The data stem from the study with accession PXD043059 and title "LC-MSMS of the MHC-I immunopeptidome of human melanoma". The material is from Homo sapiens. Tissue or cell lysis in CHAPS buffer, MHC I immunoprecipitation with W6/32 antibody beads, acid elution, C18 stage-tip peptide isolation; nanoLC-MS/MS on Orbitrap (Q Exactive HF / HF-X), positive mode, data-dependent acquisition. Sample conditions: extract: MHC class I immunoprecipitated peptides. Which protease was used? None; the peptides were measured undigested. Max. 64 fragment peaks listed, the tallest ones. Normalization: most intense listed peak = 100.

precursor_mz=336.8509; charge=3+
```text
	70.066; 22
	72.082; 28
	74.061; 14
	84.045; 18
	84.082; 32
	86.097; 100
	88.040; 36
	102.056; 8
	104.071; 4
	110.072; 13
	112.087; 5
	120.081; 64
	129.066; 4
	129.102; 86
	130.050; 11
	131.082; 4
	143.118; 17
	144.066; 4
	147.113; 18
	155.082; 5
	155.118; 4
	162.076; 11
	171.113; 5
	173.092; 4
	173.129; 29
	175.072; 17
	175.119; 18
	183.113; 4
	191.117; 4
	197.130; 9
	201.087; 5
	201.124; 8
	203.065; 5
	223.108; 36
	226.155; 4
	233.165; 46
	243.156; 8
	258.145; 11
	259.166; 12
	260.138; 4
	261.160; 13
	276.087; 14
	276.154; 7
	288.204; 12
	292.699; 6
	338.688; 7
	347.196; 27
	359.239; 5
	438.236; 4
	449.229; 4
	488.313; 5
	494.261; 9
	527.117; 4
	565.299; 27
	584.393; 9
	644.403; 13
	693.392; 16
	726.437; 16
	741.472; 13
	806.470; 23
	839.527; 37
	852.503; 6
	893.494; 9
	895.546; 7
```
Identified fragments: 147.113 y1; 74.061 y1^2; 276.154 y2; 347.196 y3; 494.261 y4; 565.299 y5; 693.392 y6; 806.470 y7; 893.494 y8; 203.065 b2; 258.145 b5^2; 129.102 y1-18; 338.688 y6-17^2; 88.040 a1; 175.072 a2; 84.045 Imm-E-18; 84.082 Imm-K-17; 86.097 Imm-L/I; 102.056 Imm-E; 120.081 Imm-F
Proposed peptide: DSIKAFAEK 0.99
Modified residues: none; Intensity explained: 52%; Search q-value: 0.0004; Protein: Kinetochore protein Spc25 (SPC25, Q9HBM1); Residues: 38-46; Protein's organism: Homo sapiens; Residues the ladder does not order: none